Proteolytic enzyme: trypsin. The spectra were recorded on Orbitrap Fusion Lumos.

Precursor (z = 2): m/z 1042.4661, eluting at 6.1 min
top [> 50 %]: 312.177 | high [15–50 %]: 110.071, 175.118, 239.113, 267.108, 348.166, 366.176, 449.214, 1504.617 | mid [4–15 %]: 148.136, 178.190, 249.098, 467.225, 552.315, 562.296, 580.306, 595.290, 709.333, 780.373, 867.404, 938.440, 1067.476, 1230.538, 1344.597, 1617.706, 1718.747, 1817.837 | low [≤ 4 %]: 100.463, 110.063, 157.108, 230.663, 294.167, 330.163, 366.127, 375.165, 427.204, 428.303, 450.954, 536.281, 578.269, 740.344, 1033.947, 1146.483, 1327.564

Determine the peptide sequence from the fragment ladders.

The precursor appears at m/z 1042.4661 with charge 2+; its neutral mass is 2082.918 Da.

y-ion series, C-terminus onward, starting at 19.018 (water plus a proton):
y1 175.118: +156.100 = R
y2 312.177: +137.059 = H
y3 427.204: +115.027 = D
y5 595.290: +168.086 = possibly A + P (order not shown)
y6 709.333: +114.043 = N
y7 780.373: +71.040 = A
y8 867.404: +87.031 = S
y9 938.440: +71.036 = A
y10 1067.476: +129.036 = E
y11 1230.538: +163.062 = Y
y12 1344.597: +114.059 = N
y13 1504.617: +160.020 = C(+57.02)
y14 1617.706: +113.089 = L/I
y15 1718.747: +101.041 = T
From: last y ion; to: whole peptide (MH+); difference: 365.18 = a gap, left open

b series read N-terminus first; origin at a proton (1.007):
b2 267.108: +266.101 = possibly E + H (order not shown)
b3 366.176: +99.068 = V
b4 467.225: +101.049 = T
b5 580.306: +113.081 = L/I
b6 740.344: +160.038 = C(+57.02)
b(n) 1146.483: +406.139 = a gap, left open

Sequence with mass gaps: {266.101}VTLC[Carbamidomethyl]NYEASAN{168.086}DHR. L is written for L/I.

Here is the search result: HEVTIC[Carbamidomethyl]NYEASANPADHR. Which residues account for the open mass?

- HE: calculated 266.102, observed 266.101
- PA: calculated 168.090, observed 168.086
Total: 2082.918 Da calculated, 2082.918 Da from the precursor.

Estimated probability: 99%
Ion assignments: 110.07: H immonium, 157.11: y1-H2O, 175.12: y1, 239.11: a2, 249.10: b2-H2O, 267.11: b2, 294.17: y2-H2O, 312.18: y2, 330.16: EVT internal, 348.17: b3-H2O, 366.18: b3, 375.17: TIC[Carbamidomethyl] internal, 427.20: y3, 449.21: b4-H2O, 467.23: b4, 552.32: a5, 562.30: b5-H2O, 578.27: y5-NH3, 580.31: b5, 595.29: y5, 709.33: y6, 740.34: b6, 780.37: y7, 867.40: y8, 938.44: y9, 1033.95: parent-NH3++, 1067.48: y10, 1146.48: b9, 1230.54: y11, 1327.56: y12-NH3, 1344.60: y12, 1504.62: y13, 1617.71: y14, 1718.75: y15, 1817.84: y16